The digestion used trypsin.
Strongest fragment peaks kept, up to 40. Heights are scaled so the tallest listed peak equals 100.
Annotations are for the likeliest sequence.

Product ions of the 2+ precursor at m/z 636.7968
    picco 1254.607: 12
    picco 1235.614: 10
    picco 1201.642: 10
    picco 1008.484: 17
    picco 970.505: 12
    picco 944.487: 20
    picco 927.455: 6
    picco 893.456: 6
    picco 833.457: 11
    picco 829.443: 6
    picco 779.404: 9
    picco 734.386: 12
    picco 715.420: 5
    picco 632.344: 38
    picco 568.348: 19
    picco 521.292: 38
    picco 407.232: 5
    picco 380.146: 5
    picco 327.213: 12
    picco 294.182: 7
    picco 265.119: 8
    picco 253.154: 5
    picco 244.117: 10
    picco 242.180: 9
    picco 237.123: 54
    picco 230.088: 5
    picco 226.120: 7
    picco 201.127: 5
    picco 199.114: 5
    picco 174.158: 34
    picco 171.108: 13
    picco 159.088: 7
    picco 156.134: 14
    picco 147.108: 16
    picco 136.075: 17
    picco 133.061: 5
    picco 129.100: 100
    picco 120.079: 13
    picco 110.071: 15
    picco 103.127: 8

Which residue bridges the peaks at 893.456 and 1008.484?
The gap comes to 115.028. The residue that fits is aspartate (D), residue mass 115.027.

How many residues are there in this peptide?
The peptide has 10 residues.

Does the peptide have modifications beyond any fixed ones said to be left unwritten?
Yes. What should be reported: oxidation on M8.

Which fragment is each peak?
y3 +M(ox)LK: 407.232
y5 +PQ: 632.344
y7 +NF: 893.456
y8 +D: 1008.484
b2 +TY: 265.119
b3 +D: 380.146
y5-CH4SO: 568.348
y8-CH4SO: 944.487
a2: 237.123
imm F: 120.079
imm Y: 136.075

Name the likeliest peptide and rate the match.
TYDNFPQM(ox)LK
P(correct): 90%